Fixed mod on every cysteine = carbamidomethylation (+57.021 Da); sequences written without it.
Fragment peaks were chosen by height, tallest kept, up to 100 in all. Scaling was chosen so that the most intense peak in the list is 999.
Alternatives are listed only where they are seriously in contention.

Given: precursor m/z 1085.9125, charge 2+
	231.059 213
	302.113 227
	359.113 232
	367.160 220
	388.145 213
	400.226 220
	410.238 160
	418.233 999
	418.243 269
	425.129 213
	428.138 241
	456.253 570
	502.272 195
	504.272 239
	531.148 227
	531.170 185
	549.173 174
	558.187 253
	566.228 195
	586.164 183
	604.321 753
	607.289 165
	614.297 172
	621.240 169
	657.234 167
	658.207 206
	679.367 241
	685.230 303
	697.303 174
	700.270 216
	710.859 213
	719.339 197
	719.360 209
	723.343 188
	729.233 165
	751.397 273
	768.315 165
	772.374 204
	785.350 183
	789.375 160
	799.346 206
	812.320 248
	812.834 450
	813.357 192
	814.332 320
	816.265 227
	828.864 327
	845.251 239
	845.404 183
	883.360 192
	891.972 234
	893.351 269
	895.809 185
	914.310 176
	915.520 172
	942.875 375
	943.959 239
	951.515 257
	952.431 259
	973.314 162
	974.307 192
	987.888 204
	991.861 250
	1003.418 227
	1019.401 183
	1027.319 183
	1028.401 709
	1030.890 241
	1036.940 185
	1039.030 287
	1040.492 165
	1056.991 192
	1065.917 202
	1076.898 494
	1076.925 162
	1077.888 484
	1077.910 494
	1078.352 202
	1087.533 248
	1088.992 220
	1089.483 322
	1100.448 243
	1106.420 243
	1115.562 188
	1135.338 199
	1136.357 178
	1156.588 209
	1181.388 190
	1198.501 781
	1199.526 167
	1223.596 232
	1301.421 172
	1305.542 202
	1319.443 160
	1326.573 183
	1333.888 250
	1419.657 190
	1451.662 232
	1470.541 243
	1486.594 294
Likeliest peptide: DGNTCHCQCSTMDWATAR
How sure: 99%
Next best: none in contention
Intensity explained: 24%
Backbone bonds with an ion: 10 of 17
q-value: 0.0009
Protein: Resistin-like gamma (Retnlg, Q8K426)
Peak annotations:
y4+ 418.243
y5+ 604.321
y6+ 719.339
y10+ 1198.501
y11+ 1326.573
y12+ 1486.594
y13++ 812.320
y15++ 942.875
y17++ 1028.401
b4+ 388.145
b6+ 685.230
b7+ 845.251
b8+ 973.314
y4-H2O+ 400.226
y17-H2O++ 1019.401
b5-NH3+ 531.148
b9-H2O++ 558.187
p-H2O++ 1076.898

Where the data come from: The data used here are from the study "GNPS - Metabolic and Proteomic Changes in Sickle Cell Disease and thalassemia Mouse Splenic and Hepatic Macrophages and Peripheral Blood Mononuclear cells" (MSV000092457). The origin of the sample is Mus musculus. Macrophages isolated from spleen and liver, plus peripheral blood mononuclear cells, from mice; metabolomic and proteomic LC-MS on a timsTOF Pro 2. Conditions of this sample: material: spleen macrophages; health: beta-thalassemia; genotype: Hbbth3/+ (heterozygous beta1/beta2 globin deletion). Peptides were generated by digestion with trypsin. Analysis was carried out on timsTOF Pro 2.